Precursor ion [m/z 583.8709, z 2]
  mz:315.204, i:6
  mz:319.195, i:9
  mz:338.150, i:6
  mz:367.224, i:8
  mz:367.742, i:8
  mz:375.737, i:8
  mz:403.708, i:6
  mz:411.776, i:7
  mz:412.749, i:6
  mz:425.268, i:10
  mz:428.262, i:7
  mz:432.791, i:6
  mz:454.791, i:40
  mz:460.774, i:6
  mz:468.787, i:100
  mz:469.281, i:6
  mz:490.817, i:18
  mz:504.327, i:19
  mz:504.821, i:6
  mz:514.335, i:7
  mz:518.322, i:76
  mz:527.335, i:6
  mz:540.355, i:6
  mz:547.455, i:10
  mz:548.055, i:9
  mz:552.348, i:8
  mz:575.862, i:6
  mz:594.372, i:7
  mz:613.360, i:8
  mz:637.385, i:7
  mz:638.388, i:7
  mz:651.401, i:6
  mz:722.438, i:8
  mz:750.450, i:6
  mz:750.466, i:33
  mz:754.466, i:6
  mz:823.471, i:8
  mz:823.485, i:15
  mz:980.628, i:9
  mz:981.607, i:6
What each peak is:
552.348,y5
980.628,y9
490.817,y9++
540.355,y10++ +V
315.204,b3 +SVK
514.335,b5 +AK
823.485,b8 +TAH
468.787,b9++ +I
518.322,b10++ +V
Sequence: SVKAKTAHIVL
Estimated confidence: 99%
Mods: none | Mass error: +7.7 ppm | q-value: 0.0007 | Order not shown by the fragments: A4-K5, A7-H8

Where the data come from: The sample was prepared from Mus musculus. Sample conditions: material: liver; extract: endogenous peptide extract. No enzymatic digestion preceded the measurement of these peptides. Spectra were acquired on timsTOF HT.